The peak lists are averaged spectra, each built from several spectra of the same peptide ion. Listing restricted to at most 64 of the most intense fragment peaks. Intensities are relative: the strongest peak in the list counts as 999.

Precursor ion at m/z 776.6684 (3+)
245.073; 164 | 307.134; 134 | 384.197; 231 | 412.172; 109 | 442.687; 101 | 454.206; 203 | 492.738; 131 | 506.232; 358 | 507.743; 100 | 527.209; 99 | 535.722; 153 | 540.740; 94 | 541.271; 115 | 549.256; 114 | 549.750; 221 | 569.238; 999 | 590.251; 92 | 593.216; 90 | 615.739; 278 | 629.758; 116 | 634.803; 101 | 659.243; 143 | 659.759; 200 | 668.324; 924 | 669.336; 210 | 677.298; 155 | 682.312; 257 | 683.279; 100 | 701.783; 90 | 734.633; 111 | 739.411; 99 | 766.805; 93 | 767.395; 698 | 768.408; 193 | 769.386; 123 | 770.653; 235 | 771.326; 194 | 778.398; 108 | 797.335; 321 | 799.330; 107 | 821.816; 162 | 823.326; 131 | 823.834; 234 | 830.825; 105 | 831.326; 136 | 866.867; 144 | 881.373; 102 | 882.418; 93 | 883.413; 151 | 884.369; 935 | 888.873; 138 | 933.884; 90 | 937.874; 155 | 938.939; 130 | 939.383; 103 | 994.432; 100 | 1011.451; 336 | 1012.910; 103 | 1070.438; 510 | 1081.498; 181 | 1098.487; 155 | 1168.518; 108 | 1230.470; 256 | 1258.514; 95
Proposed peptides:
1. REPDAVVDESC(+57.02)WSDLDFC(+57.02)K (near certain, 99%)
Theoretical neutral mass: 2326.9834 Da | Order not fixed by the main ion series: R1-V6, C18-K19
Fragment assignments:
| m/z | ion |
|---|---|
| 245.073 | int DE |
| 307.134 | y2 |
| 384.197 | b7(2+) |
| 442.687 | y7(2+) |
| 454.206 | y3 |
| 506.232 | b9(2+) |
| 527.209 | y8-17(2+) |
| 535.722 | y8(2+) |
| 540.740 | b10-18(2+) |
| 549.750 | b10(2+) |
| 569.238 | y4 |
| 615.739 | y9(2+) |
| 629.758 | b11(2+) |
| 659.243 | y10(2+) |
| 668.324 | b6 |
| 669.336 | b6 M+1 |
| 682.312 | y5 |
| 767.395 | b7 |
| 768.408 | b7 M+1 |
| 770.653 | prec-18(3+) |
| 797.335 | y6 |
| 821.816 | y13-18(2+) |
| 823.834 | b14(2+) |
| 830.825 | y13(2+) |
| 831.326 | y13(2+) M+1 |
| 882.418 | b8 |
| 884.369 | y7 |
| 937.874 | b16(2+) |
| 994.432 | b9-17 |
| 1011.451 | b9 |
| 1012.910 | y17-18(2+) |
| 1070.438 | y8 |
| 1098.487 | b10 |
| 1230.470 | y9 |
| 1258.514 | b11 |

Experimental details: Sampled organism(s): Zea mays. Which fragmentation method? CID.